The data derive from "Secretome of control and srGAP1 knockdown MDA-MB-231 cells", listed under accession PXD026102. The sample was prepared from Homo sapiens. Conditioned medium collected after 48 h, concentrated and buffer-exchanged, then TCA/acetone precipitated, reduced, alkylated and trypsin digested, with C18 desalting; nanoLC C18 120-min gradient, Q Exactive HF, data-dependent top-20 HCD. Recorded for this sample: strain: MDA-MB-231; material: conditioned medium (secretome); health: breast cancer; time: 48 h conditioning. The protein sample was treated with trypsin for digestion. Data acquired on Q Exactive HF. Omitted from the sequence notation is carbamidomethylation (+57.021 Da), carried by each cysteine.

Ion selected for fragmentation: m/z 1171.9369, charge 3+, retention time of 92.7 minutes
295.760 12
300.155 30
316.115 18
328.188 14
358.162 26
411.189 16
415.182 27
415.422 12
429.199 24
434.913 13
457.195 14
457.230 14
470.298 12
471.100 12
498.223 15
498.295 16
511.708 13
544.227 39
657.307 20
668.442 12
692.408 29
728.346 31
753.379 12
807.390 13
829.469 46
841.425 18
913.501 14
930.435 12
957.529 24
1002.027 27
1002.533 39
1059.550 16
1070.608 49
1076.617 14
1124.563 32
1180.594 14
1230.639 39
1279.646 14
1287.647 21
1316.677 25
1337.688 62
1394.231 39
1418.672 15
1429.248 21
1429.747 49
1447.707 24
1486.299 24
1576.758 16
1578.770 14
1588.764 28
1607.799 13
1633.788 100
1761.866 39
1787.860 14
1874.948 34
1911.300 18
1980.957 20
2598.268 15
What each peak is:
ion	m/z
y6	692.408
y7 +H	829.469
y8 +Q	957.529
y9 +L	1070.608
y11 +MD	1316.677
y12 +M	1447.707
y13 +E	1576.758
y14 +G	1633.788
y15 +K	1761.866
y16 +L	1874.948
y17^2 +K	1002.027
y18^2 +D	1059.550
y20^2 +IE	1180.594
y22^2 +DV	1287.647
y25^2 +ALV	1429.248
y28^2 +DEL	1607.799
b3 +DLA	300.155
b4 +D	415.182
b5 +E	544.227
b6 +L	657.307
b7 +A	728.346
b8 +L	841.425
ADE internal	316.115
LVD internal	328.188
DEL internal	358.162
LADE internal	429.199
DVIE internal	457.230
y17^2 isotope	1002.533
y25^2 isotope	1429.747
Top candidate: DLADELALVDVIEDKLKGEMMDLQHGSLFLR (99%)
Mods: none | Share of listed intensity explained: 61% | Observed mass: 3512.789 Da